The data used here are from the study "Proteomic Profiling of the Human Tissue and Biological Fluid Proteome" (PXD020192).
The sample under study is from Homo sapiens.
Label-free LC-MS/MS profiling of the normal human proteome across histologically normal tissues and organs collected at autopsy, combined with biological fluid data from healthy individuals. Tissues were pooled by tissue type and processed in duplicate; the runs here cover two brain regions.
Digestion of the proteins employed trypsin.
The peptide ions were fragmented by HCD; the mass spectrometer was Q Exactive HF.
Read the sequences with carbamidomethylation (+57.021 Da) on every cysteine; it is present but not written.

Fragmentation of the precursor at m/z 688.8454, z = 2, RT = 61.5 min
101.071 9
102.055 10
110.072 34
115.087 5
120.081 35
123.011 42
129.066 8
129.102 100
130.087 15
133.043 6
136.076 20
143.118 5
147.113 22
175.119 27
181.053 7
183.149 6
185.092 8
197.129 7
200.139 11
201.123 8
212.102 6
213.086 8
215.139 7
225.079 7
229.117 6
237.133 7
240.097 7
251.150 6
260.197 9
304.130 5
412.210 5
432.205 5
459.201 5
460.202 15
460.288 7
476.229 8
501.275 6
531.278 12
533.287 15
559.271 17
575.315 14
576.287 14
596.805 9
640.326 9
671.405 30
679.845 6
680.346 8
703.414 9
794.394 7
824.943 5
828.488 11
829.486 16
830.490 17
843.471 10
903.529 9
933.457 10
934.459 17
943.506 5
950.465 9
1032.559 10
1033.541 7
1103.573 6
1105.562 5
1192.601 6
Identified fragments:
mz,ion
175.119,y1 +R
460.288,y4 +TIA
575.315,y5 +D
703.414,y6 +K
903.529,y8 +SL
1032.559,y9 +E
1192.601,y10 +C
596.805,y10^2+
640.326,y11^2+ +S
185.092,b2 +PS
459.201,b8^2+
679.845,parent-H2O^2+
102.055,immonium E
133.043,immonium C(cam)
680.346,parent-H2O^2+ M+1
Proposed peptide: PSCESLKDTIAR - 0.90
Chemical formula: C56H97N17O21S; Theoretical neutral mass: 1375.6766 Da; Intensity explained: 18%; Cleavages seen: 8 of 11; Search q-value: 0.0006; Protein's organism: Homo sapiens